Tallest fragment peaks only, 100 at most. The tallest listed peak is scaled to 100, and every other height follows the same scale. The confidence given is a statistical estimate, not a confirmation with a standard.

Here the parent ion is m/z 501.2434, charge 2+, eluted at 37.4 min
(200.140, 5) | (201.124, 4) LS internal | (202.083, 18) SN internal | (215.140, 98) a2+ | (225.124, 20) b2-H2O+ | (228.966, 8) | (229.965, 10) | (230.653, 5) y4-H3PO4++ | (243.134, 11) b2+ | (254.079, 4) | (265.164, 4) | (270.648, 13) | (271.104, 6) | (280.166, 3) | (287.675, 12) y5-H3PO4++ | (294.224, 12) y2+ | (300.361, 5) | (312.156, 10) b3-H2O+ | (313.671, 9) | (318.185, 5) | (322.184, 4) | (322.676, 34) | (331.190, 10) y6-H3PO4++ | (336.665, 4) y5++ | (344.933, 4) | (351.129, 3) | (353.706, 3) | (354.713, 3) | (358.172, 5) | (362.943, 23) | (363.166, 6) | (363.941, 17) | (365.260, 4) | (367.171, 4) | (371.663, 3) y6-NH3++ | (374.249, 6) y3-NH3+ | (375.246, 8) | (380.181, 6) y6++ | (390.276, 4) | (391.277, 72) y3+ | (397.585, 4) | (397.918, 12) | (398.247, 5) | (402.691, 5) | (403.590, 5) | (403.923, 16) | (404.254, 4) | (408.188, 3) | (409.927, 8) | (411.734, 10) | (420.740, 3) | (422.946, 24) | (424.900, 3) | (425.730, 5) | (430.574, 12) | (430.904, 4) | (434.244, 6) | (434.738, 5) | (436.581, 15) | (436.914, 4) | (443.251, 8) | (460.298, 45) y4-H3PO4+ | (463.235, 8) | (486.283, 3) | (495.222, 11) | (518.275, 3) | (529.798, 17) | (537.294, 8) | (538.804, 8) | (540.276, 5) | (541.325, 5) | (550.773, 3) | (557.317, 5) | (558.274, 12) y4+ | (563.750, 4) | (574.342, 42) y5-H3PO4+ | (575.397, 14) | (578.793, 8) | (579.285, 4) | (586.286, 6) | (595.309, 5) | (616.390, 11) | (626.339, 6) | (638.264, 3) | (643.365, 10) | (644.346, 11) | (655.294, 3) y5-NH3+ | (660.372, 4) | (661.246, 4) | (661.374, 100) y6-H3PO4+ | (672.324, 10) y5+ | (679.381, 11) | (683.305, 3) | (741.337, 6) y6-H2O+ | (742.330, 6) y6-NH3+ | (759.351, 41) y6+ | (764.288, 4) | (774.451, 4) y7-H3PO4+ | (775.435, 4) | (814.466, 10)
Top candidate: ELSNS(ph)PLR(+6) 99%
Monoisotopic mass: 1000.4686 Da
Cleavages seen: 5 of 7
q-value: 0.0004
Protein: Serine/arginine repetitive matrix protein 2 (SRRM2, Q9UQ35)
Protein positions: 1316-1323
Stretches of unproven order: E1-L2, L7-R8

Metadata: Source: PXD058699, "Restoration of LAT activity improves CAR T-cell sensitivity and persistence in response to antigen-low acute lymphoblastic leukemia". Sample source (organism): Homo sapiens. The sample: strain: Jurkat (CD22BBz CAR clone) co-incubated with NALM6; material: cells; time: 15 min co-incubation; extract: phosphopeptides (TiO2 and Fe-NTA enrichment); fraction: high pH fraction 11. The digestion used trypsin. MS/MS on Q Exactive HF-X, fragmentation by HCD.